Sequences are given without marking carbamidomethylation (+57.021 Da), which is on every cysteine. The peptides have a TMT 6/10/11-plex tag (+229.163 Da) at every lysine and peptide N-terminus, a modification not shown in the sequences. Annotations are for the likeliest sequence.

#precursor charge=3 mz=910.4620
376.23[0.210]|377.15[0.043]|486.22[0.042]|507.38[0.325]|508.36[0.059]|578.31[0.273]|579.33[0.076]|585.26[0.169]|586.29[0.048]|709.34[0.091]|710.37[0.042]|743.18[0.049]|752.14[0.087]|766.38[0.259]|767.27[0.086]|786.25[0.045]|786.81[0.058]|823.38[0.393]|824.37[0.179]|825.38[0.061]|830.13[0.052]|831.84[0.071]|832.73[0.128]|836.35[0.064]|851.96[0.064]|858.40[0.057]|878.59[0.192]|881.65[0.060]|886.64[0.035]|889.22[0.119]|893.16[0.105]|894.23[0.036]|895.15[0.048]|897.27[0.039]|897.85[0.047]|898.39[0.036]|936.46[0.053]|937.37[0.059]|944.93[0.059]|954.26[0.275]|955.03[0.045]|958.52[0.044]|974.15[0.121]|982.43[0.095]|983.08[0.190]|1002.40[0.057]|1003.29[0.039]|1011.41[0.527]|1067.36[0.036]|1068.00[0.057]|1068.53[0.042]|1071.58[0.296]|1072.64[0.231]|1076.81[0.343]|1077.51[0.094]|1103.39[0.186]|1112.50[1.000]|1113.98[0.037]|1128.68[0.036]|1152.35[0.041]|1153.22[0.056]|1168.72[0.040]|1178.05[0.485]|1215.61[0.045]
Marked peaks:
- y1+ +K, 376.23
- y2+ +M, 507.38
- y3+ +A, 578.31
- y4+ +M, 709.34
- y5+ +G, 766.38
- y6+ +G, 823.38
- y7+ +L, 936.46
- b3+ +GQA, 486.22
- b4+ +V, 585.26
- b8+, 958.52
- b9+ +I, 1071.58
- b10+ +G, 1128.68
- b11+ +S, 1215.61
- b14++ +SEA, 752.14
- b15++ +C, 831.84
- b17++ +ML, 954.26
- b18++ +G, 982.43
- b19++ +G, 1011.41
- b20++ +M, 1076.81
- b21++ +A, 1112.50
- b17-H2O++, 944.93
- y1+ iso1, 377.15
- y2+ iso1, 508.36
- y3+ iso1, 579.33
- b4+ iso1, 586.29
- y4+ iso1, 710.37
- y5+ iso1, 767.27
- y6+ iso1, 824.37
- b9+ iso1, 1072.64
Candidate: GQAVGTNTIGSSEACMLGGMAMK
Match confidence: 0.99
Error: +8.0 ppm
Share of listed intensity explained: 65%
Bond coverage: 15 of 22

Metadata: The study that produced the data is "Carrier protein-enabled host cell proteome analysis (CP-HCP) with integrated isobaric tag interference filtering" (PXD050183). The material is from Escherichia coli. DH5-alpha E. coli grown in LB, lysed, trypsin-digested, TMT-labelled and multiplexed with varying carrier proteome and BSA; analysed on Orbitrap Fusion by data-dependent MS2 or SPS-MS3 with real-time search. Sample conditions: strain: DH5-alpha; material: cell lysate digest; medium: LB broth. The proteins underwent trypsin digestion. Peptides were fragmented with CID and the spectra were recorded on Orbitrap Fusion. Fragment m/z values are accurate only to about 0.5.